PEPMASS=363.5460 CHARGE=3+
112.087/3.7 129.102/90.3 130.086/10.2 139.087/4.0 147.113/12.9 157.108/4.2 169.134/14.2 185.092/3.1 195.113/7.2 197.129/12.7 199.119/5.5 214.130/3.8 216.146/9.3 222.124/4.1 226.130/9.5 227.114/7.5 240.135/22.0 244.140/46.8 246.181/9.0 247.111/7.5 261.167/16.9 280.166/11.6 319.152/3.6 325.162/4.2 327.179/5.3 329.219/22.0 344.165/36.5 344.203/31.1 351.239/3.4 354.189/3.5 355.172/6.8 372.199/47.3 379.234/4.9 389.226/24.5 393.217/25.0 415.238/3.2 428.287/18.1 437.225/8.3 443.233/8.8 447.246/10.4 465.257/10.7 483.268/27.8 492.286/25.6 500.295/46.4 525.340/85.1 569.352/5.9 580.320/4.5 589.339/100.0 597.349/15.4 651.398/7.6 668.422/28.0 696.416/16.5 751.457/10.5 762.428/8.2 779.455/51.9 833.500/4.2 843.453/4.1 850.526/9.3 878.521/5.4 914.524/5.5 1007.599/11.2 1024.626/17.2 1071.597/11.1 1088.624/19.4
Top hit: RSQKPVM[Oxidation]VK (almost certain)
Formula: C46H85N15O13S; Calculated monoisotopic mass: 1087.6172 Da; Explained intensity: 78%; Cleavages seen: 7 of 8; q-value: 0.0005; From protein: Large ribosomal subunit protein eL28 (RPL28, P46779); Protein's organism: Homo sapiens; Observed mass: 1087.616 Da; Residues the ladder does not order: R1-S2
Peak assignments: 112.087 = R-NH3 immonium, 129.102 = y(1)-H2O, 130.086 = y(1)-NH3, 147.113 = y(1), 169.134 = int(PV-CO), 197.129 = int(PV), 216.146 = a(2), 226.130 = b(2)-H2O, 227.114 = b(2)-NH3, 244.140 = b(2), 246.181 = y(2), 247.111 = int(VM[Oxidation]), 329.219 = y(3)-CH4SO, 344.165 = int(PVM[Oxidation]), 344.203 = a(3), 354.189 = b(3)-H2O, 355.172 = b(3)-NH3, 372.199 = b(3), 393.217 = y(3), 428.287 = y(4)-CH4SO, 443.233 = int(PVM[Oxidation]V), 483.268 = b(4)-NH3, 492.286 = y(4), 500.295 = b(4), 525.340 = y(5)-CH4SO, 569.352 = a(5), 580.320 = b(5)-NH3, 589.339 = y(5), 597.349 = b(5), 668.422 = a(6), 696.416 = b(6), 779.455 = b(7)-CH4SO, 843.453 = b(7), 878.521 = b(8)-CH4SO, 1088.624 = precursor

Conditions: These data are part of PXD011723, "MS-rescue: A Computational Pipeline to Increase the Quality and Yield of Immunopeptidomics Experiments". The biological source of the sample is Homo sapiens. Experimental condition: strain: Jurkat; material: cells; health: T-cell acute lymphoblastic leukemia; treatment: lysis with Triton X-100; dose: 0.113% (w/v); detergent concentration: high relative to critical micelle concentration; extract: HLA class I immunoprecipitation (W6/32); fraction: pooled odd fractions. Keep in mind that nobody digested this sample with a protease before measuring it. Spectra were acquired on Orbitrap Fusion Lumos.